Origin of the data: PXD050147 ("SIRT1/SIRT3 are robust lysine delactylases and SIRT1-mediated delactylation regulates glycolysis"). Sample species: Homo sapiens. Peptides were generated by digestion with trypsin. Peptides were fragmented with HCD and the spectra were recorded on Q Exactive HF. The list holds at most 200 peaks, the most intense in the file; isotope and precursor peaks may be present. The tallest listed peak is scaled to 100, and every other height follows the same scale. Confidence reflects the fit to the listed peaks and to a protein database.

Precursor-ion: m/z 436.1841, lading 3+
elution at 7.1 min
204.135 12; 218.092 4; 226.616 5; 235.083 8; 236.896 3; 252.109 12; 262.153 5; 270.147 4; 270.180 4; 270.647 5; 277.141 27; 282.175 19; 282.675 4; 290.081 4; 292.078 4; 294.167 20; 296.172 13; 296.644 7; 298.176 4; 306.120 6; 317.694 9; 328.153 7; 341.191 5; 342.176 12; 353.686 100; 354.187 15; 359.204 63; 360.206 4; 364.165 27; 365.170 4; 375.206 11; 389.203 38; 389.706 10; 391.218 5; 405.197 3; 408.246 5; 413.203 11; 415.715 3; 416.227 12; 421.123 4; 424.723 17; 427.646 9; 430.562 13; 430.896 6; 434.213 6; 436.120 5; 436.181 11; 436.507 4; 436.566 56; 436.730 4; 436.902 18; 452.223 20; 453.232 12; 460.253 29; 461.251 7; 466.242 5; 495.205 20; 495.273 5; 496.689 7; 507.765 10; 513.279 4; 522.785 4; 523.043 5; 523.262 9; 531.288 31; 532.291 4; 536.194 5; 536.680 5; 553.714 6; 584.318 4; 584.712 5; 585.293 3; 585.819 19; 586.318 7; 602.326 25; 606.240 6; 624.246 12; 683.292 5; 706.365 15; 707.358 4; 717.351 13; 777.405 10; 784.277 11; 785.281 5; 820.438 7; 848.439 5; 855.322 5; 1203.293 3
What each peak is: y2 (204.135) | y3 (364.165) | y4 (495.205) | y5 (624.246) | y6 (784.277) | y7 (855.322) | y8^2 (496.689) | y9^2 (553.714) | b3 (452.223) | b3^2 (226.616) | b4 (523.262) | b5 (683.292) | y5-18 (606.240) | b3-18 (434.213) | precursor^3 (436.181) | y3 isotope (365.170) | y6 isotope (785.281)
Call: K[Lactyl]NHAC[Carbamidomethyl]EMC[Carbamidomethyl]GK [0.90]
Error: +3.1 ppm
Share of listed intensity explained: 17%
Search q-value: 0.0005